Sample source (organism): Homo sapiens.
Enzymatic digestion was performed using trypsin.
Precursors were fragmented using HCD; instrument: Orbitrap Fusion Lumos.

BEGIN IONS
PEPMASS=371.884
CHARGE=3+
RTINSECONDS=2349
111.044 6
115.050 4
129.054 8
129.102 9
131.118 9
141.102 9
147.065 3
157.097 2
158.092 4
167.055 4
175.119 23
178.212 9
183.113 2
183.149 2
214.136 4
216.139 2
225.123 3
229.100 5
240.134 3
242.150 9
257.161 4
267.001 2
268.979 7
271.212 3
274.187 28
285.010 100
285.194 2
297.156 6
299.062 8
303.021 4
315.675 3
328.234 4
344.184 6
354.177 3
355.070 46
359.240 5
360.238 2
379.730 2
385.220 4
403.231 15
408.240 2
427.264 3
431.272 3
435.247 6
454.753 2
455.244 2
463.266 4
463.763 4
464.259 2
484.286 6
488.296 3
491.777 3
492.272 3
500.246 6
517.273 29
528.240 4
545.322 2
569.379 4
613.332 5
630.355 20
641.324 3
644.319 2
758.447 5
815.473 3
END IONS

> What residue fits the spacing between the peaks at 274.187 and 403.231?
The match is glutamate (E): gap 129.044, residue mass 129.043.

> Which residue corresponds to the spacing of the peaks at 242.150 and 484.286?
Between the peaks lies a gap of 242.136, matching lysine (K) with a diglycine remnant of ubiquitin, for which the residue mass is 242.138.

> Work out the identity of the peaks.
y1 at 175.119, y2 at 274.187, y3 at 403.231, y4 at 517.273, y5 at 630.355, b2 at 242.150, b3 at 484.286, y1-NH3 at 158.092, y2-NH3 at 257.161, y3-H2O at 385.220, y4-NH3 at 500.246, y5-NH3 at 613.332, y7-H2O++ at 491.777, y7-NH3++ at 492.272, b2-NH3 at 225.123

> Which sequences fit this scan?
- LQK(+114.04)LNEVR 0.99

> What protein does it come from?
Pericentriolar material 1 protein (PCM1, Q15154), residues 490 to 497.

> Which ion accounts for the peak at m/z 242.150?
Ion: b2. m/z: 242.150. Corresponds to the first 2 residues (LQ), charge 1+.

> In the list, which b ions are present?
b2 and b3.

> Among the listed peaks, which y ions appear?
y1, y2, y3, y4 and y5.